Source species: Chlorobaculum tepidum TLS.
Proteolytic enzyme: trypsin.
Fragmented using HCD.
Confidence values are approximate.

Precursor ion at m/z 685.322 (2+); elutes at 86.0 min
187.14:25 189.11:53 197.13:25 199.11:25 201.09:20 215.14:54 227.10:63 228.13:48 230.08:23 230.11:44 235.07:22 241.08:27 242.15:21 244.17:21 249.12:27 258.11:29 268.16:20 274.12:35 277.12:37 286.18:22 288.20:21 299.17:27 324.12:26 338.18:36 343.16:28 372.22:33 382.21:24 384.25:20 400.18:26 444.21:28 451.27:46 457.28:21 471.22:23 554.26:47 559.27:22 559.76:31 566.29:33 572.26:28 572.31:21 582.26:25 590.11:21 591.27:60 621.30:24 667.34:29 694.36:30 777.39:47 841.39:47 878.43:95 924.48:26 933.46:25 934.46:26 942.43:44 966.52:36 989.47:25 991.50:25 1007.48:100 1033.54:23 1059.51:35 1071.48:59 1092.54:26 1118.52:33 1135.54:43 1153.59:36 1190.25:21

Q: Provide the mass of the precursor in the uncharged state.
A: Taking the proton mass 1.00728 off the m/z and then multiplying by 2 gives 1368.629 Da.

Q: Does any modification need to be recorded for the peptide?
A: Yes, it is modified: oxidation on M6.

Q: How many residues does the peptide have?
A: 11 residues in total.

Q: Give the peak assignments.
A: 299.17: b3 | 338.18: y2 | 451.27: y3 | 566.29: y4 | 591.27: y9-H2O++ | 694.36: y5 | 777.39: y6-CH4SO | 841.39: y6 | 878.43: y7-CH4SO | 942.43: y7 | 1007.48: y8-CH4SO | 1071.48: y8 | 1135.54: y9-CH4SO

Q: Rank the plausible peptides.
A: GIQETM[Oxidation]QDLYR [99%]

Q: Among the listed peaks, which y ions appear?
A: y2, y3, y4, y5, y6, y7 and y8.

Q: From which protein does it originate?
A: Glutamate synthase [NADPH] large chain (gltB, Q8KFC6), residues 609 to 619.